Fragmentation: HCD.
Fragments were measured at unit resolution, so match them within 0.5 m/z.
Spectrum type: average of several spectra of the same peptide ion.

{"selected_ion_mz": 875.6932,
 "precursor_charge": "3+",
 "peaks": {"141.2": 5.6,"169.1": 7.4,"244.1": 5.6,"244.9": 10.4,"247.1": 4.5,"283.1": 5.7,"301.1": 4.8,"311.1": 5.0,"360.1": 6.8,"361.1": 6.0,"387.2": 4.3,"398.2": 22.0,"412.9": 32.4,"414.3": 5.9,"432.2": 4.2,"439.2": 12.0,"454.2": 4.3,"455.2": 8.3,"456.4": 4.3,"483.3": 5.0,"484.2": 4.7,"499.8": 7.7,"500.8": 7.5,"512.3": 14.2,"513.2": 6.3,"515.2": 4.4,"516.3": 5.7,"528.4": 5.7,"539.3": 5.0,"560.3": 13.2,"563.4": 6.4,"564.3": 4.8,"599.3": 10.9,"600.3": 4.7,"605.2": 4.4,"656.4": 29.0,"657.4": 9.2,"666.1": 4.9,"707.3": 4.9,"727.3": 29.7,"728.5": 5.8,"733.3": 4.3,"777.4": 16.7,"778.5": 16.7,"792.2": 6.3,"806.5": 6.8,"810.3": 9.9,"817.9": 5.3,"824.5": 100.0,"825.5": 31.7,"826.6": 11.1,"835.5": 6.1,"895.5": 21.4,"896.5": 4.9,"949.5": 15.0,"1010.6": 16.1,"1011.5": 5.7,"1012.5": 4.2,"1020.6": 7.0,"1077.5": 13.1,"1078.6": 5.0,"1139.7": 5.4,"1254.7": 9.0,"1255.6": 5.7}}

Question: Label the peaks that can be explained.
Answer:
  244.1 y2
  283.1 a2
  301.1 y3
  311.1 b2
  398.2 y4
  412.9 y10++
  439.2 b3
  455.2 y5
  512.3 y6
  513.2 y6 13C
  539.3 a5
  599.3 y7
  600.3 y7 13C
  656.4 y8
  657.4 y8 13C
  727.3 y9
  728.5 y9 13C
  806.5 y10-H2O
  810.3 b8
  824.5 y10
  825.5 y10 13C
  895.5 y11
  896.5 y11 13C
  1010.6 y12
  1011.5 y12 13C
  1139.7 y13
  1254.7 y14
  1255.6 y14 13C

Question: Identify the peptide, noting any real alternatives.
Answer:
1. M[+15.9949]YQGAGADMGGAGGMDEDAPAGSGGPGPK (confidence 99%)

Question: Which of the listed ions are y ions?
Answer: y2, y3, y4, y5, y6, y7, y8, y9, y10, y11, y12, y13 and y14.